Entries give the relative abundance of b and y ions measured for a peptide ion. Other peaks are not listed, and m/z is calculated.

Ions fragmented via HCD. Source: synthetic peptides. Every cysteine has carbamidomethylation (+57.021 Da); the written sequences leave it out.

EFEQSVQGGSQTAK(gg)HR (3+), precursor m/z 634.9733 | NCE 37
175.119, 34 [y1];
277.118, 19 [b2];
312.178, 40 [y2];
363.704, 6 [y5^2];
471.249, 7 [y7^2];
499.760, 9 [y8^2];
528.271, 33 [y9^2];
554.316, 37 [y3];
592.300, 18 [y10^2];
625.353, 45 [y4];
641.834, 9 [y11^2];
685.350, 15 [y12^2];
726.401, 61 [y5];
854.459, 25 [y6];
941.491, 22 [y7];
998.513, 31 [y8];
1055.534, 100 [y9];
1183.593, 39 [y10];
1282.661, 8 [y11]

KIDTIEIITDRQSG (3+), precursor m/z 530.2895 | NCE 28
163.071, 9 [y2];
242.186, 2 [b2];
286.176, 3 [b5^2];
332.156, 6 [y6^2];
350.697, 4 [b6^2];
357.213, 1 [b3];
388.698, 7 [y7^2];
407.239, 2 [b7^2];
447.231, 7 [y4];
458.261, 5 [b4];
514.305, 3 [b9^2];
562.258, 23 [y5];
571.345, 10 [b5];
649.869, 2 [b11^2];
663.306, 100 [y6];
700.388, 49 [b6];
713.899, 5 [b12^2];
776.390, 28 [y7];
813.472, 52 [b7];
889.474, 6 [y8];
926.556, 5 [b8]

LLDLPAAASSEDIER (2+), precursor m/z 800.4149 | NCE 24
175.119, 1 [y1];
227.175, 12 [b2];
304.162, 1 [y2];
342.202, 89 [b3];
417.246, 2 [y3];
455.286, 22 [b4];
532.273, 2 [y4];
552.339, 3 [b5];
573.275, 53 [y11^2];
623.376, 2 [b6];
629.817, 11 [y12^2];
661.315, 2 [y5];
694.413, 4 [b7];
748.347, 5 [y6];
765.451, 3 [b8];
835.379, 15 [y7];
852.483, 1 [b9];
906.416, 17 [y8];
977.453, 10 [y9];
1048.491, 7 [y10];
1145.543, 100 [y11];
1258.627, 3 [y12];
1373.654, 8 [y13]

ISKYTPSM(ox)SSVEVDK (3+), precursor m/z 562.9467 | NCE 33
147.113, 41 [y1];
201.123, 29 [b2];
262.140, 59 [y2];
329.218, 7 [b3];
345.695, 2 [b6^2];
361.208, 43 [y3];
389.211, 4 [b7^2];
455.713, 4 [y8^2];
462.728, 5 [b8^2];
490.251, 48 [y4];
492.282, 14 [b4];
499.229, 3 [y9^2];
506.244, 5 [b9^2];
547.755, 36 [y10^2];
589.319, 39 [y5];
593.329, 36 [b5];
598.279, 7 [y11^2];
676.351, 46 [y6];
743.858, 11 [y13^2];
763.383, 100 [y7];
777.414, 12 [b7];
787.374, 39 [y14^2];
910.419, 15 [y8];
924.450, 2 [b8];
997.451, 14 [y9];
1011.482, 2 [b9];
1094.503, 32 [y10];
1195.551, 9 [y11];
1358.614, 8 [y12]

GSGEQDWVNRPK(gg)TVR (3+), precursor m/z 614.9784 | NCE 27
145.061, 8 [b2];
175.119, 3 [y1];
202.082, 2 [b3];
331.125, 7 [b4];
435.767, 8 [y6^2];
459.183, 2 [b5];
492.789, 29 [y7^2];
542.323, 35 [y8^2];
574.210, 2 [b6];
635.362, 52 [y9^2];
692.876, 88 [y10^2];
714.426, 7 [y5];
756.905, 100 [y11^2];
760.290, 1 [b7];
821.426, 19 [y12^2];
849.937, 64 [y13^2]

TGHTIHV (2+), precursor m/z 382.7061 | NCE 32
118.086, 20 [y1];
159.076, 15 [b2];
255.145, 100 [y2];
296.135, 31 [b3];
303.672, 47 [y5^2];
324.167, 17 [b6^2];
332.182, 27 [y6^2];
368.229, 11 [y3];
397.183, 25 [b4];
469.277, 24 [y4];
510.267, 11 [b5];
606.336, 8 [y5];
647.326, 7 [b6];
663.357, 4 [y6]

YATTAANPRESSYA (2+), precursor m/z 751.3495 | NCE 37
235.108, 85 [b2];
253.118, 11 [y2];
336.155, 16 [b3];
712.326, 5 [y6];
809.379, 89 [y7];
923.422, 60 [y8];
994.459, 100 [y9];
1065.496, 82 [y10];
1166.544, 54 [y11];
1249.581, 6 [b12];
1267.591, 39 [y12];
1338.628, 11 [y13]

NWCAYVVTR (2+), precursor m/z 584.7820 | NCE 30
175.119, 23 [y1];
276.167, 7 [y2];
301.130, 21 [b2];
375.235, 8 [y3];
434.721, 3 [y7^2];
461.160, 11 [b3];
474.303, 15 [y4];
527.761, 3 [y8^2];
637.367, 27 [y5];
708.404, 50 [y6];
868.435, 100 [y7]

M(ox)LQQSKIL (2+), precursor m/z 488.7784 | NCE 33
132.102, 74 [y1];
245.186, 64 [y2];
261.127, 90 [b2];
366.689, 10 [b6^2];
373.281, 31 [y3];
389.185, 100 [b3];
460.313, 33 [y4];
517.244, 57 [b4];
588.372, 29 [y5];
604.276, 55 [b5];
716.430, 43 [y6];
732.371, 38 [b6];
829.514, 19 [y7];
845.455, 21 [b7]

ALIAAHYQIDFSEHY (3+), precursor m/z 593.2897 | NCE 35
182.081, 27 [y1];
185.128, 96 [b2];
298.213, 11 [b3];
319.140, 100 [y2];
369.250, 1 [b4];
448.183, 13 [y3];
535.215, 21 [y4];
577.346, 3 [b6];
669.791, 35 [y10^2];
682.283, 27 [y5];
705.310, 13 [y11^2];
740.409, 3 [b7];
740.828, 29 [y12^2];
853.912, 2 [y14^2];
868.468, 5 [b8];
910.394, 15 [y7];
1038.453, 15 [y8];
1201.516, 32 [y9];
1338.575, 3 [y10];
1409.612, 1 [y11]

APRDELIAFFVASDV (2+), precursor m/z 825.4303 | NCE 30
118.086, 6 [y1];
233.113, 35 [y2];
320.145, 21 [y3];
325.198, 2 [b3];
391.182, 21 [y4];
398.222, 7 [b7^2];
433.740, 34 [b8^2];
440.225, 2 [b4];
490.251, 12 [y5];
507.274, 78 [b9^2];
569.268, 8 [b5];
580.809, 55 [b10^2];
630.343, 13 [b11^2];
637.319, 9 [y6];
665.861, 3 [b12^2];
682.352, 15 [b6];
795.436, 46 [b7];
866.473, 67 [b8];
968.509, 3 [y9];
1013.541, 100 [b9];
1160.610, 73 [b10];
1259.678, 40 [b11];
1330.715, 21 [b12];
1532.774, 2 [b14]

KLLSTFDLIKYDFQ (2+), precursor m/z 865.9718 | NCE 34
147.076, 84 [y1];
242.186, 44 [b2];
294.145, 72 [y2];
355.270, 51 [b3];
409.172, 7 [y3];
442.302, 21 [b4];
543.350, 12 [b5];
572.235, 12 [y4];
661.890, 7 [b11^2];
690.419, 14 [b6];
700.330, 100 [y5];
719.403, 16 [b12^2];
792.937, 2 [b13^2];
805.445, 40 [b7];
813.414, 23 [y6];
918.529, 44 [b8];
926.498, 14 [y7];
1031.614, 51 [b9];
1041.525, 14 [y8];
1159.708, 7 [b10];
1188.594, 9 [y9];
1289.641, 5 [y10];
1322.772, 2 [b11];
1376.673, 12 [y11];
1437.799, 5 [b12];
1489.757, 5 [y12]

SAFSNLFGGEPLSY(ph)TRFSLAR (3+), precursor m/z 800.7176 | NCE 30
159.076, 5 [b2];
175.119, 5 [y1];
306.145, 7 [b3];
393.177, 3 [b4];
507.220, 3 [b5];
547.263, 2 [y8^2];
590.779, 3 [y9^2];
620.304, 9 [b6];
695.848, 45 [y11^2];
760.369, 2 [y12^2];
767.372, 2 [b7];
788.880, 20 [y13^2];
817.390, 85 [y14^2];
850.489, 2 [y7];
890.925, 100 [y15^2];
947.467, 22 [y16^2];
1004.488, 13 [y17^2];
1048.004, 18 [y18^2];
1093.519, 2 [y8];
1113.517, 1 [b20^2];
1121.538, 4 [y19^2];
1180.551, 3 [y9];
1390.688, 3 [y11]